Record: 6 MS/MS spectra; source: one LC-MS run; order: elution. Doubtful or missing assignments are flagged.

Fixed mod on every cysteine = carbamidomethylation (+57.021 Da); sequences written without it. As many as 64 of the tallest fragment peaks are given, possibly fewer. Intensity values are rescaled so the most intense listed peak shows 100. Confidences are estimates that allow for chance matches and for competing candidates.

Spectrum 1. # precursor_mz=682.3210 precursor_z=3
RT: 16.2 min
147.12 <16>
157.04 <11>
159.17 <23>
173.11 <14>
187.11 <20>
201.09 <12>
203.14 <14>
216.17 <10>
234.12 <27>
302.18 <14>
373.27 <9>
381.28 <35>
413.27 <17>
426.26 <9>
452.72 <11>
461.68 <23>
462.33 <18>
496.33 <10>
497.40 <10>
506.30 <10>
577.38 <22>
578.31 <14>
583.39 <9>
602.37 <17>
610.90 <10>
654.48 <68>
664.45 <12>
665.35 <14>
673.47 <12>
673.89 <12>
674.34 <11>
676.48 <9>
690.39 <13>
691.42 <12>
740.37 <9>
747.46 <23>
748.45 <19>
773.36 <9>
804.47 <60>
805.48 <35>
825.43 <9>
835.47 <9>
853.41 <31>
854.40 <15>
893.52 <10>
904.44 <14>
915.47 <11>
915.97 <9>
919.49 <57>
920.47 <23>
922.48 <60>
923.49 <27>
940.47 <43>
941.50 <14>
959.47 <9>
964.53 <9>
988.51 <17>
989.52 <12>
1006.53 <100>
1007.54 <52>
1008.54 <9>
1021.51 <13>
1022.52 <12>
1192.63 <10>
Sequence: AGSGSAHN[Deamidated]GISVSDGGLDEVSK, probability 0.90
Mods: deamidation on N8
Fragment assignments: 147.12 = y1, 216.17 = b3, 234.12 = y2, 413.27 = b6-H2O, 462.33 = y4, 577.38 = y5, 665.35 = b8-H2O, 676.48 = precursor-H2O+++, 690.39 = y6, 740.37 = b9, 747.46 = y7, 804.47 = y8, 805.48 = y8 isotope, 825.43 = a10, 853.41 = b10, 854.40 = b10 isotope, 915.47 = y19++, 919.49 = y9, 920.47 = y9 isotope, 922.48 = b11-H2O, 923.49 = b11-H2O isotope, 940.47 = b11, 941.50 = b11 isotope, 988.51 = y10-H2O, 1006.53 = y10, 1007.54 = y10 isotope, 1021.51 = b12-H2O, 1192.63 = y12

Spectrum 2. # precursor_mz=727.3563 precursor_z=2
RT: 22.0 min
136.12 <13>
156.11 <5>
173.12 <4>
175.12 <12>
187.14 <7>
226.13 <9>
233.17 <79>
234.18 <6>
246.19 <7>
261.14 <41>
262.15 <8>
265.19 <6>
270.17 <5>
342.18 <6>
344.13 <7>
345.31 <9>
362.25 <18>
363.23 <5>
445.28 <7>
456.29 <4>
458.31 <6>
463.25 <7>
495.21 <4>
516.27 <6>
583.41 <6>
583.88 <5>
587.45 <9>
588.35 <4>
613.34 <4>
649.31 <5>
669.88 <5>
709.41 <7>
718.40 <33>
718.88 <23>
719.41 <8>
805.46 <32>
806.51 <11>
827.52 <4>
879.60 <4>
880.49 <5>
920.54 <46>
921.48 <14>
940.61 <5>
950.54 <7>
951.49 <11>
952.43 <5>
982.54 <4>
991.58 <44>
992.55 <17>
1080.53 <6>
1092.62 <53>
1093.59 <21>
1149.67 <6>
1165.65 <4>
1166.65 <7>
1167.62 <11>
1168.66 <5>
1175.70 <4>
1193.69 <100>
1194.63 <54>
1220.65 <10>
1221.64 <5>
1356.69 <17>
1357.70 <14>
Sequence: PYTTADSMEIVAR, probability 0.99
Mods: none
Fragment assignments: 136.12 = Y immonium, 175.12 = y1, 233.17 = a2, 246.19 = y2, 261.14 = b2, 344.13 = b3-H2O, 345.31 = y3, 362.25 = b3, 363.23 = b3 isotope, 445.28 = b4-H2O, 458.31 = y4, 463.25 = b4, 516.27 = b5-H2O, 587.45 = y5, 588.35 = y5 isotope, 649.31 = b6, 669.88 = y12-H2O++, 805.46 = y7, 806.51 = y7 isotope, 920.54 = y8, 921.48 = y8 isotope, 991.58 = y9, 992.55 = y9 isotope, 1092.62 = y10, 1093.59 = y10 isotope, 1175.70 = y11-H2O, 1193.69 = y11, 1194.63 = y11 isotope, 1356.69 = y12, 1357.70 = y12 isotope

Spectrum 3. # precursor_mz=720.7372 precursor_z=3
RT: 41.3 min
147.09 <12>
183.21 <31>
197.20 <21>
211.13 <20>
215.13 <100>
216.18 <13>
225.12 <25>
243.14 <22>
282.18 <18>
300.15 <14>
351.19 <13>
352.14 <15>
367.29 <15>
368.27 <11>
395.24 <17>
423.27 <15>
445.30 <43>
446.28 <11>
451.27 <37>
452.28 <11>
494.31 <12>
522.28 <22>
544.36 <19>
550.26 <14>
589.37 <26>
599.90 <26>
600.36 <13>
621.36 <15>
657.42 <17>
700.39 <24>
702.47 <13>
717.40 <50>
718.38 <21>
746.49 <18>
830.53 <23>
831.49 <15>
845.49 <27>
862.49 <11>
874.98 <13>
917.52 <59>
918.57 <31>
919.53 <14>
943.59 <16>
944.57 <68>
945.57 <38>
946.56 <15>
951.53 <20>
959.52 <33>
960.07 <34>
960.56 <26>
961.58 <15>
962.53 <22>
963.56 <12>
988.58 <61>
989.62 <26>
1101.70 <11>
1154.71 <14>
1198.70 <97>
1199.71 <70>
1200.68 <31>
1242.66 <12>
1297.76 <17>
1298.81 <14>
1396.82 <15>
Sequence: EIGLVN[Deamidated]HVVPLASLQEEALK, probability 0.85; or something else, probability 0.15
Mods: deamidation on N6
Fragment assignments: 147.09 = y1, 215.13 = a2, 225.12 = b2-H2O, 243.14 = b2, 282.18 = b3-H2O, 300.15 = b3, 395.24 = b4-H2O, 494.31 = b5-H2O, 589.37 = y5, 599.90 = y11++, 621.36 = y17+++, 700.39 = y6-NH3, 717.40 = y6, 718.38 = y6 isotope, 746.49 = b7-H2O, 830.53 = y7, 831.49 = y7 isotope, 845.49 = b8-H2O, 917.52 = y8, 918.57 = y8 isotope, 944.57 = b9-H2O, 945.57 = b9-H2O isotope, 959.52 = y18++, 962.53 = b9, 963.56 = b9 isotope, 988.58 = y9, 989.62 = y9 isotope, 1101.70 = y10, 1154.71 = b11-H2O, 1198.70 = y11, 1199.71 = y11 isotope, 1297.76 = y12, 1298.81 = y12 isotope, 1396.82 = y13

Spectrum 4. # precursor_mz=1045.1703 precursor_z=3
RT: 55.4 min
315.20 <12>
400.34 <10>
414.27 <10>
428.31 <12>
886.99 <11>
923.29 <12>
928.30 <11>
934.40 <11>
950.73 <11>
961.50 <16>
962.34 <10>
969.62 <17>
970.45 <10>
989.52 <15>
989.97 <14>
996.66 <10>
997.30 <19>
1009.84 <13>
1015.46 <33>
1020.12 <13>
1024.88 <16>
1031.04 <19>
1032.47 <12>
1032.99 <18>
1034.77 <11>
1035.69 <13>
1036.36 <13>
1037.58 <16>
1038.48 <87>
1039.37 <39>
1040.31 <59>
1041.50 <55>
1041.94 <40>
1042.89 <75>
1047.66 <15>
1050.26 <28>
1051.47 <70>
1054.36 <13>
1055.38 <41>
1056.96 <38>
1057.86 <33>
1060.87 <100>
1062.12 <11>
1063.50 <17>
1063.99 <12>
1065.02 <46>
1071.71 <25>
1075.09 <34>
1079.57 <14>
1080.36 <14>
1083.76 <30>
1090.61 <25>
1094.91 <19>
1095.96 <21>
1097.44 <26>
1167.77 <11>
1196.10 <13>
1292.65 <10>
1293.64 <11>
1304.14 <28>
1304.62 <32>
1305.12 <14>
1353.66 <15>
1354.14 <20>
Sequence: ISNLVSEGDYDLETVLATTEGEGETVELK with a sodium ion in place of a proton (+21.982 Da); the site is not settled, probability 0.40; or something else, probability 0.60
Fragment assignments: 315.20 = b3, 428.31 = b4, 961.50 = y9, 962.34 = y9 isotope, 1090.61 = y10, 1167.77 = y21++, 1196.10 = y22++, 1292.65 = y12, 1304.14 = y24++, 1353.66 = y25++

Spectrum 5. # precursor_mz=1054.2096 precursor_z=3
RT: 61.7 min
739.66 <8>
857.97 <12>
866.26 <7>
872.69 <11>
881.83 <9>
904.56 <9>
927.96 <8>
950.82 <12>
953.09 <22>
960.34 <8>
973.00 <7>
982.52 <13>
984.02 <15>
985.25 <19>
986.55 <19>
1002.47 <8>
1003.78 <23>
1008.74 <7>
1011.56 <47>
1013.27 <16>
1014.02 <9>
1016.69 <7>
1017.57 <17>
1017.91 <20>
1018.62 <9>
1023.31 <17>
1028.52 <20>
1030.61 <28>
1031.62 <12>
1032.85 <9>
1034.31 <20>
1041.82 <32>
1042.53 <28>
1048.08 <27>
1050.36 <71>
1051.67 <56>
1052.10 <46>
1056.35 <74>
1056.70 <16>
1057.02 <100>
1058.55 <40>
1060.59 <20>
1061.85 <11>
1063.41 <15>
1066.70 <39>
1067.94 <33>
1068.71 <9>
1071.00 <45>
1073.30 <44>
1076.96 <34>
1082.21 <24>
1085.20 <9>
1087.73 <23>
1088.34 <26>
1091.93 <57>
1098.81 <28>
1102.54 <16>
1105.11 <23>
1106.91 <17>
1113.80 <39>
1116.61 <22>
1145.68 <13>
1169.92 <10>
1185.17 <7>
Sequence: KYAEALEVIPLTIAENAGMDPIDTMANLR at M+1, probability 0.45; or something else, probability 0.55
Fragment assignments: 904.56 = b8, 1017.57 = b9, 1030.61 = y9, 1031.62 = y9 isotope, 1048.08 = precursor-H2O+++, 1145.68 = y10

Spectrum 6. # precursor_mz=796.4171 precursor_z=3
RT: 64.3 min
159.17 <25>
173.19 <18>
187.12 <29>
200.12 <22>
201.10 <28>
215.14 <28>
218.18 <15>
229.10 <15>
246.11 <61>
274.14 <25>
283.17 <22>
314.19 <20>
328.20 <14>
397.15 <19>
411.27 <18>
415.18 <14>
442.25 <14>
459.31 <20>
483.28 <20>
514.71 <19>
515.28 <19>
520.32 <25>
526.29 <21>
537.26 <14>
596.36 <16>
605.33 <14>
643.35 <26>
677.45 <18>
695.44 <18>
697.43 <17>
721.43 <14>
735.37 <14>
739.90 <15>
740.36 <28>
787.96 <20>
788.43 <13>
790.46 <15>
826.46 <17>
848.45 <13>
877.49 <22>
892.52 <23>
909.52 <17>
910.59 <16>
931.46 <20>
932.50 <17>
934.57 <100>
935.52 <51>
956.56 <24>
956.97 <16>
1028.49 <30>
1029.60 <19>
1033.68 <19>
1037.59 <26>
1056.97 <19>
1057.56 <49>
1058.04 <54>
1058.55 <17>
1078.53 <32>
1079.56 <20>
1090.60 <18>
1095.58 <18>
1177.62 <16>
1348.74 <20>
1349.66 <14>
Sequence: VDLVVVSVDLSMTPPVLEDCAK at M+1, probability 0.85; or something else, probability 0.15
Mods: only the fixed ones
Fragment assignments: 187.12 = a2, 200.12 = y2-H2O, 201.10 = y2-NH3, 215.14 = b2, 218.18 = y2, 328.20 = b3, 514.71 = y9++, 526.29 = b5, 735.37 = y6, 788.43 = y14++, 790.46 = precursor-H2O+++, 826.46 = b16++, 931.46 = y8, 1028.49 = y9, 1029.60 = y9 isotope

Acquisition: The sample was taken from Nitrosopumilus maritimus SCM1. Recorded for this sample: strain: SCM1; material: whole cells; medium: trace metal clean medium with 1 mM ammonia. The enzyme used for digestion was trypsin. Data were collected on Orbitrap Fusion. Expect fragment mass errors of up to 0.5 m/z.